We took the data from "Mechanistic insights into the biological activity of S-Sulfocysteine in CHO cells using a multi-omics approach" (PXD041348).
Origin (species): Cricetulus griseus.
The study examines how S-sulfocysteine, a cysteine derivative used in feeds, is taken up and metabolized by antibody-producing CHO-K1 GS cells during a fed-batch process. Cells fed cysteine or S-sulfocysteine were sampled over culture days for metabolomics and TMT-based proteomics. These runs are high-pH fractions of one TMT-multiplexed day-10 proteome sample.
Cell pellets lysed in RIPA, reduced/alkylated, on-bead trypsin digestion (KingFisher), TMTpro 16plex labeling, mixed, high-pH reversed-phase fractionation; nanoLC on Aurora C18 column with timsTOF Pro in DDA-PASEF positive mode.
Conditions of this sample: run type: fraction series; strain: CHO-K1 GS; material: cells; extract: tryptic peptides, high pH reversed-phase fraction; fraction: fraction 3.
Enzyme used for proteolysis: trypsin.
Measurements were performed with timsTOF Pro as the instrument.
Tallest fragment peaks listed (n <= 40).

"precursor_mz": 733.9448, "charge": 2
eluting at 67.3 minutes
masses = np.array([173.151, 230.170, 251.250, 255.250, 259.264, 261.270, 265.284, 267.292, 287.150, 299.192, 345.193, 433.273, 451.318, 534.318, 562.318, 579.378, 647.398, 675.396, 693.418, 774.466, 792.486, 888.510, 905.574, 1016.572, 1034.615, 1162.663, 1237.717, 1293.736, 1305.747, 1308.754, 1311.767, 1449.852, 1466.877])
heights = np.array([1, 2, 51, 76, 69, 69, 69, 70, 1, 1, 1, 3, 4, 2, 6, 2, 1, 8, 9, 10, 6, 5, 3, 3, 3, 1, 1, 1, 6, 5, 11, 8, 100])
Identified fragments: 433.27 is b1; 451.32 is y1; 534.32 is a2; 562.32 is b2; 579.38 is y2; 647.40 is a3; 675.40 is b3; 693.42 is y3; 774.47 is b4; 792.49 is y4; 888.51 is b5; 905.57 is y5; 1016.57 is b6; 1034.62 is y6; 1466.88 is prec
Proposed peptide: (tmtpro)-QELVNQK(tmtpro) (90%)
Modifications: a TMTpro tag on the N-terminus and a TMTpro tag on K7
Molecular formula: C52[13C]14H113N13[15N]4O19
Monoisotopic mass: 1465.8750 Da
Precursor error: +0.1 ppm
Share of listed intensity explained: 27%
Backbone bonds with an ion: 6 of 6
Observed mass: 1465.875 Da
Order not fixed by the main ion series: none